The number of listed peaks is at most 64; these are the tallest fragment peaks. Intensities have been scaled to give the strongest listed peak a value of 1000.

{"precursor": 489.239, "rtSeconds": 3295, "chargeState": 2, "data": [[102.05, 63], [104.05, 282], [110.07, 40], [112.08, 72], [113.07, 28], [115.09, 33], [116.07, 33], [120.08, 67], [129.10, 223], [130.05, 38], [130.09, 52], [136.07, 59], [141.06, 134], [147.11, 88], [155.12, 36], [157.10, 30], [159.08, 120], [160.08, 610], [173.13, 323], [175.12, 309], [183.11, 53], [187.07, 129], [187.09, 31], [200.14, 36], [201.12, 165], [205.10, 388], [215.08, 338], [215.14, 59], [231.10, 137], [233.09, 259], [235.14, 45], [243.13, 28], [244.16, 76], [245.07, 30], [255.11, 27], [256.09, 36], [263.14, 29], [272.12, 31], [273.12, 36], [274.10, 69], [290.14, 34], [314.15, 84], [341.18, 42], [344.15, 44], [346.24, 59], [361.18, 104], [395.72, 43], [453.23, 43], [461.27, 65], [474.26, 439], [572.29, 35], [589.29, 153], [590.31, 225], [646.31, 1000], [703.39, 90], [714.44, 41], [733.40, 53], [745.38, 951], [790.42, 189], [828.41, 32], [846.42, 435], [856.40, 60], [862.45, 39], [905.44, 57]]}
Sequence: MTVGDLADR (99%)
Modified residues: none; Molecular formula: C39H68N12O15S; Share of listed intensity explained: 67%; Bond coverage: 8 of 8; Source protein: Helix-turn-helix transcriptional regulator (GXM18_18640, A0ABX6JGL8); Precursor neutral mass: 976.463 Da; Order not fixed by the main ion series: none
Marked peaks:
imm(M): 104.05
int. VG-CO: 129.10
int. VG: 157.10
int. AD-CO: 159.08
int. TV-CO: 173.13
y1: 175.12
int. TV-H2O: 183.11
int. AD: 187.07
int. TV: 201.12
a2: 205.10
b2-H2O: 215.08
b2: 233.09
int. VGD: 272.12
y2-NH3: 273.12
y2: 290.14
b3-H2O: 314.15
y3-NH3: 344.15
y3: 361.18
y4: 474.26
y5: 589.29
y6: 646.31
y7: 745.38
y8-H2O: 828.41
y8: 846.42

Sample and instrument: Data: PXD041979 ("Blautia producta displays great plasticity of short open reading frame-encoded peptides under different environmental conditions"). Organism(s): Blautia producta ATCC 27340 = DSM 2950. Experimental condition: strain: DSM 2950; genome: CP039126; material: cells; time: exponential phase; medium: YCFA; extract: low-molecular-weight fraction, basic depletion (ACN/TEAB). Protease: trypsin. Fragmentation type: HCD.